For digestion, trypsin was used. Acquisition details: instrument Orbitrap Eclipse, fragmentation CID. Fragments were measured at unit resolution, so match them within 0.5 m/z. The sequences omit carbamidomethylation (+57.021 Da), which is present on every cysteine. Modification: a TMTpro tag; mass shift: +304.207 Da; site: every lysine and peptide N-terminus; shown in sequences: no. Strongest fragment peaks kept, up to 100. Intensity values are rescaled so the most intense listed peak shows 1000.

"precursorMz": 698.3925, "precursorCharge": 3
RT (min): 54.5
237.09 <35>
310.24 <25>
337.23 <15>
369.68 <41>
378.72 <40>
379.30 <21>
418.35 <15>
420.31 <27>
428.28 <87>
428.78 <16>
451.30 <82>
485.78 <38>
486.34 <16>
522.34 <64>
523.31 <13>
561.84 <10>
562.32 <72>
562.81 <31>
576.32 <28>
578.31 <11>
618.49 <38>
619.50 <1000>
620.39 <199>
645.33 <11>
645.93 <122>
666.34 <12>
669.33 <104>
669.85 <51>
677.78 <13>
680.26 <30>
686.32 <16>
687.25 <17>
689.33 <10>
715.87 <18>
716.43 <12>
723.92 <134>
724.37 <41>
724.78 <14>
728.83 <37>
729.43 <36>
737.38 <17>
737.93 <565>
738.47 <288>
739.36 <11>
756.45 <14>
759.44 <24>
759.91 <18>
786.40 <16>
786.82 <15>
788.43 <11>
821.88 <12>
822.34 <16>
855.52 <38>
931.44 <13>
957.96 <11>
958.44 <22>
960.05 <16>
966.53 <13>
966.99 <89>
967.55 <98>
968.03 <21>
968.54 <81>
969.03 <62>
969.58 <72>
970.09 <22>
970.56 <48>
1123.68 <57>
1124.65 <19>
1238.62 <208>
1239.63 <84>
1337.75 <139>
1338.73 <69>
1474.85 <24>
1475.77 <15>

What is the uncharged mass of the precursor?
It comes to 2092.156 Da, via (m/z − 1.00728) × 3.

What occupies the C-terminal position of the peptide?
Lysine, K.

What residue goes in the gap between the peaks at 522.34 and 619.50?
The match is proline (P): gap 97.16, residue mass 97.05.

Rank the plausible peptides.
{"RDIVGYDDVHPAK": "secure, 99%"}

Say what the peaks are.
310.24 -> y3(2+), 378.72 -> y4(2+), 428.28 -> y5(2+), 451.30 -> y1, 485.78 -> y6(2+), 522.34 -> y2, 523.31 -> y2+i, 562.32 -> b7(2+), 576.32 -> b2, 619.50 -> y3, 620.39 -> y3+i, 669.33 -> b9(2+), 728.83 -> b10-18(2+), 737.93 -> b10(2+), 759.44 -> y11(2+), 855.52 -> y5, 1123.68 -> b7, 1124.65 -> b7+i, 1238.62 -> b8, 1239.63 -> b8+i, 1337.75 -> b9, 1338.73 -> b9+i, 1474.85 -> b10, 1475.77 -> b10+i

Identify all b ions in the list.
b2, b7, b8, b9 and b10.